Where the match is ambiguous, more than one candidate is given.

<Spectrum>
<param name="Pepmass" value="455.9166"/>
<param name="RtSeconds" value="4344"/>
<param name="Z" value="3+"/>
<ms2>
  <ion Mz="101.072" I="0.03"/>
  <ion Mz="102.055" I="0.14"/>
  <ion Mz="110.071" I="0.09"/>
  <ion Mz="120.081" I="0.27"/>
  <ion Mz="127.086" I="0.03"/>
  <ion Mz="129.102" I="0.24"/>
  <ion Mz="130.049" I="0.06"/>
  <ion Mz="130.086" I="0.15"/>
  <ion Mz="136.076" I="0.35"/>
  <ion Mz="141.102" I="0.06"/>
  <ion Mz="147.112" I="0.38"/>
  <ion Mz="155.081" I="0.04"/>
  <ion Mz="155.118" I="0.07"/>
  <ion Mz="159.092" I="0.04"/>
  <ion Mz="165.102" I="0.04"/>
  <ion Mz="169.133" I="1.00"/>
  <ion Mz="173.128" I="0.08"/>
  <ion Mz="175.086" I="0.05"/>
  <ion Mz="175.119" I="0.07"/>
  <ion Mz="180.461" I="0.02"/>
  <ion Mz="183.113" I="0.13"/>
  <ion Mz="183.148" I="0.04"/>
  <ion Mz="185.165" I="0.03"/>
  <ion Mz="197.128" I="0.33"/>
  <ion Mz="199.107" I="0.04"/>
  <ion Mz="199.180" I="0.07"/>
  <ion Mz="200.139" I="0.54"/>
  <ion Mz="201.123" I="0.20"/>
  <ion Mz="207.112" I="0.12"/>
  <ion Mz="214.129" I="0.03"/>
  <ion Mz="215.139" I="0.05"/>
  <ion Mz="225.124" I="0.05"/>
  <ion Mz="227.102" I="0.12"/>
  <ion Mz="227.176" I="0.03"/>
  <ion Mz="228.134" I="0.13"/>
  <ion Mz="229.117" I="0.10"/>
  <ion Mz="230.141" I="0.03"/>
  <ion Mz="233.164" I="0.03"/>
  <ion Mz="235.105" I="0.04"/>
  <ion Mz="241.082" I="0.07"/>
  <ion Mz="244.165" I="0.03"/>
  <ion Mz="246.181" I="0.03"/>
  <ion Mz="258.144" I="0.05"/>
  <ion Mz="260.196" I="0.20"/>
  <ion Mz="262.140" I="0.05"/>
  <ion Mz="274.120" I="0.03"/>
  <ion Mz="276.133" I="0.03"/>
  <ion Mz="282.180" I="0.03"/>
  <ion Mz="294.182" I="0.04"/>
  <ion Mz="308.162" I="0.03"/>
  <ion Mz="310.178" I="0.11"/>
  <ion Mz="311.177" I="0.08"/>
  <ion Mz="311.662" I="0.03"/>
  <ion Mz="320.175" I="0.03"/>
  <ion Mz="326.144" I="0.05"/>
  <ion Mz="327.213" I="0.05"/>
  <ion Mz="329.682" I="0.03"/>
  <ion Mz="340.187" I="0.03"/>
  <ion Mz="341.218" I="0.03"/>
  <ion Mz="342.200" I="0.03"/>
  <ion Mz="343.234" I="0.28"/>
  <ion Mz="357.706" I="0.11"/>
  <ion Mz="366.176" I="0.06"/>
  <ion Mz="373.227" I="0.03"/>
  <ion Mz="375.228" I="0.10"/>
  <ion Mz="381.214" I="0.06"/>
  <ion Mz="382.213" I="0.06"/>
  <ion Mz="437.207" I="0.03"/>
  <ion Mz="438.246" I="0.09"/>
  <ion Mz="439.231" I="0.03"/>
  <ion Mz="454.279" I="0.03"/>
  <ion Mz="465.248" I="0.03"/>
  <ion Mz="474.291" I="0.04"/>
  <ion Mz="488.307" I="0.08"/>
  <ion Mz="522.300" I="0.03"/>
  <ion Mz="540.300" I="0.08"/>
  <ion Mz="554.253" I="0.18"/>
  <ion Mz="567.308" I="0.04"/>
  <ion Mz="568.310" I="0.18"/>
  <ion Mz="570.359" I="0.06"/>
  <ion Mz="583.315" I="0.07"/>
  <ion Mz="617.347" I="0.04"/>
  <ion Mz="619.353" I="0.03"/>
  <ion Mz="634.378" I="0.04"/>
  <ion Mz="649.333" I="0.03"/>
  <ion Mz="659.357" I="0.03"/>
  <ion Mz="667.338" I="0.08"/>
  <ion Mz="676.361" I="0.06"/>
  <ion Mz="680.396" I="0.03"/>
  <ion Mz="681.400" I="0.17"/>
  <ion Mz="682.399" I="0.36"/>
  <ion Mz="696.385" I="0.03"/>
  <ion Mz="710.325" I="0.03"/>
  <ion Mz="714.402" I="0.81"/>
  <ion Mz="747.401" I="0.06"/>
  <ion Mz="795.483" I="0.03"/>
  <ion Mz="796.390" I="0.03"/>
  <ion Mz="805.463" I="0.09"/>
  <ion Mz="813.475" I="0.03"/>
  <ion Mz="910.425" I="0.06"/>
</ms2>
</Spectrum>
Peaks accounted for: immonium E at 102.06; immonium H at 110.07; y1-18 at 129.10; y1-17 at 130.09; y1 at 147.11; y2 at 246.18; b3 at 326.14; y3 at 343.23; b4 at 439.23; b5 at 554.25; y5 at 570.36; b6-18 at 649.33; b6 at 667.34; y6-18 at 681.40; b7 at 796.39; b8 at 910.43
Rank 1: STHLDLENIPVK [99%]
Formula: C60H100N16O20 | Calculated mass: 1364.7300 Da | Precursor error: -1.5 ppm | Matched intensity: 20% | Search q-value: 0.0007

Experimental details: Enzymatic digestion was performed using trypsin. The experiment used HCD for fragmentation.